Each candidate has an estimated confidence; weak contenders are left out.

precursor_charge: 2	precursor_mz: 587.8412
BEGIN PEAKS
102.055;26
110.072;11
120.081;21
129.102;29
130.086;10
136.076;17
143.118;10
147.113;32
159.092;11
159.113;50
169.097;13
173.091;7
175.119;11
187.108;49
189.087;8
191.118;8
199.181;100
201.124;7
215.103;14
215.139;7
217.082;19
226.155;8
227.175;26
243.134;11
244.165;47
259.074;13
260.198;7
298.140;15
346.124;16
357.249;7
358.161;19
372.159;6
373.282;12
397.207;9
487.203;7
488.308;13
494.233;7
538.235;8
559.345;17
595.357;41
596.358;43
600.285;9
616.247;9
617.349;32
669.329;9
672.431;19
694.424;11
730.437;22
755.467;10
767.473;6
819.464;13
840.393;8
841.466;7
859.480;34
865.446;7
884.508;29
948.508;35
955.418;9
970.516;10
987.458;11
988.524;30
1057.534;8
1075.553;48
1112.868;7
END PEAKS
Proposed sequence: LIEM(ox)LTTLPK
How sure: 99%
Modified residues: oxidation on M4
Calculated mass: 1173.6679 Da
From protein: ESX-1 secretion-associated protein EspE (espE, P9WJD3)
Position in protein: 171-180
Protein's organism: Mycobacterium tuberculosis
Measured neutral mass: 1173.668 Da
Stretches of unproven order: none
Peak annotations:
immonium E 102.055
y1-H2O 129.102
y1-NH3 130.086
y1 147.113
a2 199.181
y2-H2O 226.155
b2 227.175
y2 244.165
y3 357.249
y5 559.345
y6 672.431
y7-CH4SO 755.467
y7 819.464
y8-CH4SO 884.508
y8 948.508
Likely interfering peptide: VSEEIEDIIK (2+, m/z 587.82): b2 187.108, y2 260.198, y3 373.282, y4 488.308, y5 617.349, y6 730.437, y7 859.480, y8 988.524, y9 1075.553

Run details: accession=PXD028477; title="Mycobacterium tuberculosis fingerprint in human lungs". The study covers Homo sapiens and Mycobacterium tuberculosis H37Rv. Sample details: material: exhaled breath condensate; extract: total protein, trypsin digest. Digested with trypsin. Which instrument? Q Exactive HF-X.